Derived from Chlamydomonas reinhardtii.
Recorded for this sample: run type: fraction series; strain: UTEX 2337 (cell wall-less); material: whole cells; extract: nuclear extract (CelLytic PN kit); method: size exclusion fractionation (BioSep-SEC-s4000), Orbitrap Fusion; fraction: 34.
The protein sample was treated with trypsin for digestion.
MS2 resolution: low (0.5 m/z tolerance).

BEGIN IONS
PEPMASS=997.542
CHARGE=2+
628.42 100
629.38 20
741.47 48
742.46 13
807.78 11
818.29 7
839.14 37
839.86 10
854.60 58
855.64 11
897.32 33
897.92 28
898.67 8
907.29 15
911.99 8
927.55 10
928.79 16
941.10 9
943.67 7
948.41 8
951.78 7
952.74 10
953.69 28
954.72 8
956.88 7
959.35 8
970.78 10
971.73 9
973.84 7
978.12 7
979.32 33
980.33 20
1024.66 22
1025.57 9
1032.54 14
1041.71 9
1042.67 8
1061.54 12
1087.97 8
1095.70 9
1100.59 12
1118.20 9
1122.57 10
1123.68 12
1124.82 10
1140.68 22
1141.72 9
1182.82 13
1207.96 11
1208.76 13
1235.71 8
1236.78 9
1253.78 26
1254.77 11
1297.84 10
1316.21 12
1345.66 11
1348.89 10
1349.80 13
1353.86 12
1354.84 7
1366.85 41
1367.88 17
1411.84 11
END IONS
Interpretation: LLGGELNDSAAVLLPEAVGR
Certainty: near certain, 99%
Close rivals: nothing close
Modified residues: none; Calculated monoisotopic mass: 1993.0844 Da; Cleavages seen: 10 of 19; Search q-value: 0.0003; Source protein: SET domain-containing protein (CHLRE_06g281000v5, A0A2K3DPP1); Position in protein: 168-187; Species: Chlamydomonas reinhardtii; Precursor neutral mass: 1993.069 Da; Order not fixed by the main ion series: L2-L6, P15-R20
Peaks accounted for:
- y6, 628.42
- y7, 741.47
- y8, 854.60
- y9, 953.69
- y10, 1024.66
- y11, 1095.70
- y12, 1182.82
- y13, 1297.84
- y14, 1411.84
- y19++, 941.10
- b11, 1041.71
- b12, 1140.68
- b13, 1253.78
- b14, 1366.85
- b12-H2O, 1122.57
- b12-NH3, 1123.68
- b13-H2O, 1235.71
- b13-NH3, 1236.78
- b14-H2O, 1348.89
- b14-NH3, 1349.80
- y6 M+1, 629.38
- y7 M+1, 742.46
- y8 M+1, 855.64
- y9 M+1, 954.72
- y10 M+1, 1025.57
- b12-NH3 M+1, 1124.82
- b12 M+1, 1141.72
- b13 M+1, 1254.77
- b14 M+1, 1367.88